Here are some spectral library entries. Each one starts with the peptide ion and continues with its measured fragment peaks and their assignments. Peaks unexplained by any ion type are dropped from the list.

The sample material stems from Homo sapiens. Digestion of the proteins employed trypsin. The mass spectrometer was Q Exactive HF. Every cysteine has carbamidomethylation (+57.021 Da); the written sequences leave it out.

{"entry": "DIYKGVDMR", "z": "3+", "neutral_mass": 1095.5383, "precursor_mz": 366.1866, "ions": [[84.081,151,"Imm-K-NH3"],[86.097,280,"Imm-L/I"],[88.040,69,"a1"],[136.075,236,"Imm-Y"],[158.092,23,"y1-NH3"],[175.118,80,"y1"],[201.123,999,"a2"],[229.118,50,"b2"],[272.123,13,"int. GVD"],[289.130,11,"y2-NH3"],[292.166,88,"int. YK"],[306.159,504,"y2"],[344.674,23,"y6-NH3^2"],[349.186,12,"int. YKG"],[353.189,68,"y6^2"],[400.218,31,"int. KGVD"],[404.160,11,"y3-NH3"],[421.185,120,"y3"],[434.722,41,"y7^2"],[520.254,29,"y4"],[577.275,623,"y5"],[705.365,55,"y6"]]}
Probability correct: 99%